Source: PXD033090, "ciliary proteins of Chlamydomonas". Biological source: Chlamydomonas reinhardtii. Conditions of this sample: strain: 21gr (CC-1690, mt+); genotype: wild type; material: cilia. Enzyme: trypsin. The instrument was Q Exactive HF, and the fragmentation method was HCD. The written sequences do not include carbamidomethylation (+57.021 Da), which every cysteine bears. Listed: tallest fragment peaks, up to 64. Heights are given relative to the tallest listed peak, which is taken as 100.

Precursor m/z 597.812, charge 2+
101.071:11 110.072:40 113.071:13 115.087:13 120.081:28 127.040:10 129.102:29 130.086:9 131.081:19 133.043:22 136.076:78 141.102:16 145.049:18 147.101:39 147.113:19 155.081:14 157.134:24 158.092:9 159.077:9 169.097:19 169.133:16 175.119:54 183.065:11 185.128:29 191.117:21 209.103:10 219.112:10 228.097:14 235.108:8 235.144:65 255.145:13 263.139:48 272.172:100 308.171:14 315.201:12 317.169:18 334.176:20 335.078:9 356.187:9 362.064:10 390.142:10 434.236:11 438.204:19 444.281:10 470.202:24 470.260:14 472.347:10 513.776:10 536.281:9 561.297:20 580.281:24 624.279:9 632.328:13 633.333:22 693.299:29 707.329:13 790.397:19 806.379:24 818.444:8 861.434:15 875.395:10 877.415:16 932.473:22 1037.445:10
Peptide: VYAAGTAGAGASAK
Conf.: 90%
Mods: none
Chemical formula: C51H83N15O18
Cleavages seen: 6 of 13
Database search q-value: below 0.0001
Source protein: Uncharacterized protein (CHLRE_04g212550v5, A0A2K3DTY8)
Residues: 768-781
Species: Chlamydomonas reinhardtii
Order not shown by the fragments: V1-Y2, G5-T6, G8-A13
Identified fragments: Imm-Y 136.08, a2 235.14, b2 263.14, y1-H2O 129.10, y12 932.47, b3 334.18, y7 561.30, y10 790.40, y1 147.11, y11 861.43, y8 632.33, y1-NH3 130.09